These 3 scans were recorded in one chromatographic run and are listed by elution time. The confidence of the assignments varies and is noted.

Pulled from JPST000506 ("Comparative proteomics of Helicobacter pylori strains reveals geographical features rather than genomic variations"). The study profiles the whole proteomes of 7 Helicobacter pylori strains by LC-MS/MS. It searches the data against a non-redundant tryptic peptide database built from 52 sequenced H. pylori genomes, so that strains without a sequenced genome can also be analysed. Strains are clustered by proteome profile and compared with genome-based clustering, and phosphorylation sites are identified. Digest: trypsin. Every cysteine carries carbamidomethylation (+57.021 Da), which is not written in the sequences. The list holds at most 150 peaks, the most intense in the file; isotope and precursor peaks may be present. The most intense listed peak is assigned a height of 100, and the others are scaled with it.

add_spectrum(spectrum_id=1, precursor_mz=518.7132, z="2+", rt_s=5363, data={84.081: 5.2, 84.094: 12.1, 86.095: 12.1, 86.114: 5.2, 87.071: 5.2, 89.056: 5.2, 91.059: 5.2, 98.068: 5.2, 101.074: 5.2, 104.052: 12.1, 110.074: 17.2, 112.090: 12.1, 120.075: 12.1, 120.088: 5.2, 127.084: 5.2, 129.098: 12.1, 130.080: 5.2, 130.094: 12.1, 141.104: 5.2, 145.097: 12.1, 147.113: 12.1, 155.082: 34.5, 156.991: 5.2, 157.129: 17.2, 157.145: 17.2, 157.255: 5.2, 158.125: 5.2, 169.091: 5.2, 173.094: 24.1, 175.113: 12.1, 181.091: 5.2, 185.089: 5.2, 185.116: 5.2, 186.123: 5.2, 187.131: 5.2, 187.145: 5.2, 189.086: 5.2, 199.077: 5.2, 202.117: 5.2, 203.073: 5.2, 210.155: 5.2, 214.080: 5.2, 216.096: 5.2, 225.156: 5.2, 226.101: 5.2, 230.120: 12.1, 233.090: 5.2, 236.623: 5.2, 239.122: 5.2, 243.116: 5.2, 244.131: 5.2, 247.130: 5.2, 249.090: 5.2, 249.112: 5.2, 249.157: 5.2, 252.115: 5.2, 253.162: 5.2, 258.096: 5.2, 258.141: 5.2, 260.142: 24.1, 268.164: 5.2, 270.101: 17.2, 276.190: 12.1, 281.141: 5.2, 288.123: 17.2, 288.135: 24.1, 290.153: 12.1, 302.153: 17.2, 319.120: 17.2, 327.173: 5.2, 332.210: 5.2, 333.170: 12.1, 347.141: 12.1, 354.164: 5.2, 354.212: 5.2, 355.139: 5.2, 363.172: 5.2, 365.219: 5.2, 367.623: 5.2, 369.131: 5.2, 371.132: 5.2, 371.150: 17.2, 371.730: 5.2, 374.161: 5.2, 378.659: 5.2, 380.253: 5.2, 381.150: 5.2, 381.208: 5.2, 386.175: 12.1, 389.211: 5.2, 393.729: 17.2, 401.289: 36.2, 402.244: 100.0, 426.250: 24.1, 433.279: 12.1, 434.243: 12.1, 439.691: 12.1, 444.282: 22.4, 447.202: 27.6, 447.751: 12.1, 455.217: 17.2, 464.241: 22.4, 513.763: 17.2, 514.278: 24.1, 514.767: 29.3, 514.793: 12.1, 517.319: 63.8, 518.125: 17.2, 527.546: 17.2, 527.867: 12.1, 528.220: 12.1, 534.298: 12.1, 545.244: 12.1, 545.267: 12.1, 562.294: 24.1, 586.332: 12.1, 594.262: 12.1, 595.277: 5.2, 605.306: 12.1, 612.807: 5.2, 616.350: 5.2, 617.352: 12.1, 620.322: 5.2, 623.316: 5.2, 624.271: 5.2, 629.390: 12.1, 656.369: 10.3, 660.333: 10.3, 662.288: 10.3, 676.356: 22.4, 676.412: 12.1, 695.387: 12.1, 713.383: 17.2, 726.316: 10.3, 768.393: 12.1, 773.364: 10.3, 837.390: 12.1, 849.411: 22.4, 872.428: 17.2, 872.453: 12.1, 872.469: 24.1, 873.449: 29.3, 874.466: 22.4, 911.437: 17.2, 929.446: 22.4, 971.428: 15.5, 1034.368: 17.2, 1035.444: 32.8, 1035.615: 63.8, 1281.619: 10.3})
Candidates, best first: none found

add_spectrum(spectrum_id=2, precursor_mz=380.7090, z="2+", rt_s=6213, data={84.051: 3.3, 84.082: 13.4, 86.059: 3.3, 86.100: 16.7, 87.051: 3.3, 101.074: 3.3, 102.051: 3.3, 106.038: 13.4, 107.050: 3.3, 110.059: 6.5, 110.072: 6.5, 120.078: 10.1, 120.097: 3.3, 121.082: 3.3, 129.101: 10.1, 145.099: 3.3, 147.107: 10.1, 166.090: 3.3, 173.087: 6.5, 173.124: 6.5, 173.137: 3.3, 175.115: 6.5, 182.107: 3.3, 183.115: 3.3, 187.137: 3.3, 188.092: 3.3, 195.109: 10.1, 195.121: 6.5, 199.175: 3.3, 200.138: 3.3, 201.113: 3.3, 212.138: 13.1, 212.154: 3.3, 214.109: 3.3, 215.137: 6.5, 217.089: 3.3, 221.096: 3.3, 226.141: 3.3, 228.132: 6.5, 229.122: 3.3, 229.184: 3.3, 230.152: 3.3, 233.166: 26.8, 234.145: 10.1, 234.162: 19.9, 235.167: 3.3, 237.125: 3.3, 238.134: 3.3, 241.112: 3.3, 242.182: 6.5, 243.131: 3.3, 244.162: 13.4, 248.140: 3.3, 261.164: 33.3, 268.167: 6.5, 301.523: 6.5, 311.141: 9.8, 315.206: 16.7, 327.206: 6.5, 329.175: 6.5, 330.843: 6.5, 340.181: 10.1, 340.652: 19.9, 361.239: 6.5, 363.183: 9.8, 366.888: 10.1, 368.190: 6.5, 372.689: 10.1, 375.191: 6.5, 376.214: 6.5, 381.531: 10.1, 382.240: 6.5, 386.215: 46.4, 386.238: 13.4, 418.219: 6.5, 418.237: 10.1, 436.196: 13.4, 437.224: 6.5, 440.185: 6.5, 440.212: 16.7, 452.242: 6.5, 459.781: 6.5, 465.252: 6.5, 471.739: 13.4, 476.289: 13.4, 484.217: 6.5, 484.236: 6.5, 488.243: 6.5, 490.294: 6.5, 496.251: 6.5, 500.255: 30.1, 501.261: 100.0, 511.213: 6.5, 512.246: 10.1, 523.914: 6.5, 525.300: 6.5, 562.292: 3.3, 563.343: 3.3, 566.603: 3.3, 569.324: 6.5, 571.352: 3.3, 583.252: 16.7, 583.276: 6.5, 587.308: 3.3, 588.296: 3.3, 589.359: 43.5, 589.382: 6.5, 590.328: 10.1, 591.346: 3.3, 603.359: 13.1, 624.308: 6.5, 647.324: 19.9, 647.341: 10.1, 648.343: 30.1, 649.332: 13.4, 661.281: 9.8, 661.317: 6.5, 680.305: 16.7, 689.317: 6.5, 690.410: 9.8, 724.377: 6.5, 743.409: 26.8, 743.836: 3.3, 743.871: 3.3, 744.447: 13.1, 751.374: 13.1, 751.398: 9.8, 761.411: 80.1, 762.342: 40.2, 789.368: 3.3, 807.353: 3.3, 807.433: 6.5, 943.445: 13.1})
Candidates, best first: unassigned

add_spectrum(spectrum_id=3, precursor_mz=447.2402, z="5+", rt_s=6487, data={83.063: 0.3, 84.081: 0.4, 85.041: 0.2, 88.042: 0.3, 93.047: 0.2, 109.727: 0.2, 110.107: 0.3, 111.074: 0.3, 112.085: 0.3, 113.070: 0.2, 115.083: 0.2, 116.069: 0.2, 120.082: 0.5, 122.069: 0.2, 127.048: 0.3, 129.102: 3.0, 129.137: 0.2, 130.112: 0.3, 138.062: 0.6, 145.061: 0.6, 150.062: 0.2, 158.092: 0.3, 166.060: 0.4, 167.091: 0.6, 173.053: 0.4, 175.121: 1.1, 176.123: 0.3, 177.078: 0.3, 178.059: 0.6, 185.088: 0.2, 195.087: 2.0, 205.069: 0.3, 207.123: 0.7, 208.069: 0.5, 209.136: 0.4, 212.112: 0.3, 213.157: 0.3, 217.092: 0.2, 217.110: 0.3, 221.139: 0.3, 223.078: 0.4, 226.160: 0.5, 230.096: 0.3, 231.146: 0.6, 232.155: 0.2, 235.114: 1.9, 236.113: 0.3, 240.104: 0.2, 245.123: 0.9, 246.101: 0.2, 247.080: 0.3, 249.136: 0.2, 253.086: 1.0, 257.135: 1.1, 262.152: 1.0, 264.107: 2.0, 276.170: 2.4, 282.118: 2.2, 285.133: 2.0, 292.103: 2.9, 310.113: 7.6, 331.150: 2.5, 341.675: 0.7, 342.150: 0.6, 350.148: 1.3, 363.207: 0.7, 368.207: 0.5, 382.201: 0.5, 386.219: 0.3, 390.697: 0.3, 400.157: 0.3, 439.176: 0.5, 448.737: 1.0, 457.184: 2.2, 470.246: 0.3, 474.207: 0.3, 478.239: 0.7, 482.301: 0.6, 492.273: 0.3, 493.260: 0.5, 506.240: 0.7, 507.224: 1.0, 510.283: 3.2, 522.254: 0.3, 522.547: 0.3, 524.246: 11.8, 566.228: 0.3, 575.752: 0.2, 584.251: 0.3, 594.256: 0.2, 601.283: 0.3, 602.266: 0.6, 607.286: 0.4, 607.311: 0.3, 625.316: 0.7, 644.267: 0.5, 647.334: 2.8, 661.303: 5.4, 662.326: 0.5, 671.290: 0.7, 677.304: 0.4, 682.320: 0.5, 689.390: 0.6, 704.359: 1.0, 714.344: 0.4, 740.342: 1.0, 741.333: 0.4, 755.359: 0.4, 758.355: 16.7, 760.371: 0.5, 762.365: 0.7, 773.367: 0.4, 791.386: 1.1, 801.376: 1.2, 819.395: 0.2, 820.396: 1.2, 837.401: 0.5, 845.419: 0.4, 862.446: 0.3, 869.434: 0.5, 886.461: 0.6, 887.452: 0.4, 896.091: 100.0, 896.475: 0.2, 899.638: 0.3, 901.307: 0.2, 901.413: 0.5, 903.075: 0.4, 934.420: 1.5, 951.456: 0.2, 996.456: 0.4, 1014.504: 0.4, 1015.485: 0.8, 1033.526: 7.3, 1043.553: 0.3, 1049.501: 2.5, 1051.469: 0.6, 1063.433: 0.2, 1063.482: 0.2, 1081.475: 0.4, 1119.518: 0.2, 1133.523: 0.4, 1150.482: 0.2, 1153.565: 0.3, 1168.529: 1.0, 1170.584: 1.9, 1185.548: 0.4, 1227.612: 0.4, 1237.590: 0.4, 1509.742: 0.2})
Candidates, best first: no peptide assigned
Several fragments fit a peptide of similar m/z: DGHFKPHDFSR/3 at m/z 448.21, with 173.053 = b2; 175.121 = y1; 262.152 = y2; 310.113 = b3; 457.184 = b4; 524.246 = y4; 661.303 = y5; 758.355 = y6; 819.395 = b7; 886.461 = y7; 934.420 = b8; 1033.526 = y8; 1081.475 = b9; 1168.529 = b10; 1170.584 = y9; 1227.612 = y10